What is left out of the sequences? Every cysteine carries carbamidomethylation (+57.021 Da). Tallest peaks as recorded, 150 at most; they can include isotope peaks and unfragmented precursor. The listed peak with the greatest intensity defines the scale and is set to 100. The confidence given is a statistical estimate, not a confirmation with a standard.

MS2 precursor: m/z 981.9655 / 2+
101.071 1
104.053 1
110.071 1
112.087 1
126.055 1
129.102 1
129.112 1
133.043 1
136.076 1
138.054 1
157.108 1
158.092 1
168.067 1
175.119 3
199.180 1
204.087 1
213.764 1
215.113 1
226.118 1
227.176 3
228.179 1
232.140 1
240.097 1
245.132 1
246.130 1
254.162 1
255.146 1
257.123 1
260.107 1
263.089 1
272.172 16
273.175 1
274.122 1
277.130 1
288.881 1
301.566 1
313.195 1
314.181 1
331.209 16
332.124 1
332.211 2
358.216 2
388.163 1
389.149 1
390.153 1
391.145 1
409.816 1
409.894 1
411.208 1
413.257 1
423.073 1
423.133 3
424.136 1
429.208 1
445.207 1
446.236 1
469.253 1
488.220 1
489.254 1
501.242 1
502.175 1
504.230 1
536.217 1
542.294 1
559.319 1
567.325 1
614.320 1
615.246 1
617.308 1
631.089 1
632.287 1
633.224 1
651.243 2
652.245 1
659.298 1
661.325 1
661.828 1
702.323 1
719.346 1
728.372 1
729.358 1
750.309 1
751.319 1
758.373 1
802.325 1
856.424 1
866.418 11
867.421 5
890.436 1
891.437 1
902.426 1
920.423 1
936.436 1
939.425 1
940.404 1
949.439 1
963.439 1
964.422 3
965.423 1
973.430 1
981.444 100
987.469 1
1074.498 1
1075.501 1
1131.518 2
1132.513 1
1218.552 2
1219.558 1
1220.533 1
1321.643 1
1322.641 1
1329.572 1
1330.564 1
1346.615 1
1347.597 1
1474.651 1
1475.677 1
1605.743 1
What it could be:
- ILMMQQSGSMQNINDPR, 99%
Matched intensity: 20%; Bonds covered: 14 of 16; Stretches of unproven order: N14-D15
Identified fragments:
101.071: Imm-Q
104.053: Imm-M
112.087: Imm-R-NH3
129.112: Imm-R
157.108: y1-H2O
158.092: y1-NH3
175.119: y1
199.180: a2
227.176: b2
228.179: b2+i
254.162: y2-H2O
255.146: y2-NH3
272.172: y2
273.175: y2+i
358.216: b3
388.163: int MQQ
391.145: int MMQ
489.254: b4
501.242: y4
504.230: int LMMQ
614.320: y5
617.308: b5
728.372: y6
856.424: y7
987.469: y8
1074.498: y9
1075.501: y9+i
1131.518: y10
1132.513: y10+i
1218.552: y11
1219.558: y11+i
1329.572: y12-NH3
1330.564: y12-NH3+i
1346.615: y12
1474.651: y13

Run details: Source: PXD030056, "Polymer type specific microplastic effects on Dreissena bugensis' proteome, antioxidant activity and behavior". Organism: Dreissena rostriformis bugensis. The sample: material: digestive gland. The peptides result from digestion with trypsin. The spectra were recorded on Q Exactive HF-X.